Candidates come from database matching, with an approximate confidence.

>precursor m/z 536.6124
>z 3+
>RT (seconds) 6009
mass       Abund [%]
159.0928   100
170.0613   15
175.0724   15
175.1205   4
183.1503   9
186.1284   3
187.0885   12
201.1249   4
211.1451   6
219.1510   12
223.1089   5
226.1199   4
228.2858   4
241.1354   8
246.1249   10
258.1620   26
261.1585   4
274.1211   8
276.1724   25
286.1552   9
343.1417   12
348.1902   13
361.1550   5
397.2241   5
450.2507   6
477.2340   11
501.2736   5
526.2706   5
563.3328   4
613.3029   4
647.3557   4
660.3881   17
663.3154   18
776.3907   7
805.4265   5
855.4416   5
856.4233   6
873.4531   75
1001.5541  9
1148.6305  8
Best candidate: SSWVFKPLWESNK (prob. 90%)
Modified residues: none; Formula: C77H110N18O20; Calculated mass: 1606.8144 Da; Mass error: +0.6 ppm; Share of listed intensity explained: 79%; Cleavages seen: 10 of 12; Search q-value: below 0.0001; From protein: 30K protein 24 (101735775, H9B457); Species: Bombyx mori; Measured neutral mass: 1606.815 Da
Annotated peaks: 159.0928 immonium W, 175.0724 b_2, 183.1503 int(PL-CO), 211.1451 int(PL), 246.1249 int(SW-CO), 258.1620 int(WV-CO), 261.1585 y_2, 274.1211 int(SW), 276.1724 int(FK), 286.1552 int(WV), 343.1417 b_3-H2O, 348.1902 y_3, 361.1550 b_3, 397.2241 int(PLW), 477.2340 y_4, 501.2736 y_8^2+, 526.2706 int(PLWE), 613.3029 int(PLWES), 663.3154 y_5, 776.3907 y_6, 855.4416 y_7-H2O, 856.4233 y_7-NH3, 873.4531 y_7, 1001.5541 y_8, 1148.6305 y_9

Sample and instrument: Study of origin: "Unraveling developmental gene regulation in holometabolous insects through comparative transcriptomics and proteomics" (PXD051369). Species sampled: Bombyx mori. The sample: material: whole animal; time: egg, freshly laid (white); stage: egg. Protease used: trypsin. Instrument: Orbitrap Exploris 480 (fragmentation by HCD).